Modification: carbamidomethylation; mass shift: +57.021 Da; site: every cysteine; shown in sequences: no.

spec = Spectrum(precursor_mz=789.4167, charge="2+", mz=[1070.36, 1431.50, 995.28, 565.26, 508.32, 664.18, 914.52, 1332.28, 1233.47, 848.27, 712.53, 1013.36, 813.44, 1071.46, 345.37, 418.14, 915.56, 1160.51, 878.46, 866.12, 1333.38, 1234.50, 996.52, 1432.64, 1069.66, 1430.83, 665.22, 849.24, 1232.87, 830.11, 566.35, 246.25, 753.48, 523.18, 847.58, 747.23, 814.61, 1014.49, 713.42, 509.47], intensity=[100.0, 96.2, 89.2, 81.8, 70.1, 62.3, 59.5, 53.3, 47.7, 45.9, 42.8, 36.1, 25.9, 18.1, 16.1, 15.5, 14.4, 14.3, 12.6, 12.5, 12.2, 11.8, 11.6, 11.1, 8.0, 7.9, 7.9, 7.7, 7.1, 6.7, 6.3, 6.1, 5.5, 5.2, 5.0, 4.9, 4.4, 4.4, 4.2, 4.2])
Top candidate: (+27.99)-FLEFVTTFGYVVK (confidence 90%)
Modified residues: formylation on the N-terminus
Elemental formula: C79H112N14O20
Calculated monoisotopic mass: 1576.8177 Da
Precursor error: +0.7 ppm
Bond coverage: 9 of 12
From protein: Ribonuclease R (rnr, O32231)
Residues: 486-498
Organism: Bacillus subtilis
Stretches of unproven order: F1-E3, F4-V5
Peaks accounted for: 246.25 -> y2 | 345.37 -> y3 | 418.14 -> b3 | 508.32 -> y4 | 509.47 -> y4 13C | 565.26 -> y5 | 566.35 -> y5 13C | 664.18 -> b5 | 665.22 -> b5 13C | 712.53 -> y6 | 713.42 -> y6 13C | 747.23 -> b6-H2O | 813.44 -> y7 | 814.61 -> y7 13C | 848.27 -> b7-H2O | 849.24 -> b7-H2O 13C | 866.12 -> b7 | 914.52 -> y8 | 915.56 -> y8 13C | 995.28 -> b8-H2O | 1013.36 -> y9 or b8 | 1070.36 -> b9 | 1071.46 -> b9 13C | 1160.51 -> y10 | 1233.47 -> b10 | 1234.50 -> b10 13C | 1431.50 -> b12 | 1432.64 -> b12 13C

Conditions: Taxon: Bacillus subtilis subsp. subtilis str. 168. The study looks for new ribosome rescue factors in Bacillus subtilis and identifies YlmH as a ribosome-associated quality control factor. Proteomics of anti-FLAG pull-downs (YlmH-FLAG, other tagged proteins and an untagged control) confirmed that YlmH co-purifies with 50S ribosomal subunit proteins. The sample: strain: 168; material: cells; medium: LB; extract: anti-FLAG affinity pull-down, in-gel tryptic digest. Enzyme: trypsin. Analysis was carried out on Q Exactive Plus. Low-resolution MS/MS; allow 0.5 m/z on fragment masses.